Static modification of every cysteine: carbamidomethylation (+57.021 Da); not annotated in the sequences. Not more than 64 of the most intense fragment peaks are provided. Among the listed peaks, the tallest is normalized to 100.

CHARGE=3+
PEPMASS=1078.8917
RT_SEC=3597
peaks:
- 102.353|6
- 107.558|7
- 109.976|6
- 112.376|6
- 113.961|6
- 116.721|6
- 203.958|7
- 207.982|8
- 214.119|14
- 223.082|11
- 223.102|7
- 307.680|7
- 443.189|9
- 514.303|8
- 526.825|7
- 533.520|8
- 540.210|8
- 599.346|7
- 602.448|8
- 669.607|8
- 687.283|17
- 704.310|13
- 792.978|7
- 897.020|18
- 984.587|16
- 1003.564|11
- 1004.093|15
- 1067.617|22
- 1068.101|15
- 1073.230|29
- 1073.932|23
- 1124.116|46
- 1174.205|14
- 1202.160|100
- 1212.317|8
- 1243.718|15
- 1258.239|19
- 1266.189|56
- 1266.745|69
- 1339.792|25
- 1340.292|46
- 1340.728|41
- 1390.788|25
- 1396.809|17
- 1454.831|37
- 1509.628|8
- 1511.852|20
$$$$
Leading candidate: GGVNDNFQGVLQNVRFVFGTTPEDILRNK
Certainty: 60%
Observed mass: 3233.653 Da
Ion assignments: y19²⁺ (1124.12) | y21²⁺ (1202.16) | y22²⁺ (1266.19) | b3 (214.12) | b5 (443.19) | b7 (704.31) | b6-NH3 (540.21) | b7-NH3 (687.28) | prec-NH3³⁺ (1073.23)

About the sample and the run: Source species: Homo sapiens. Cleavage enzyme: trypsin. The fragments were produced by HCD.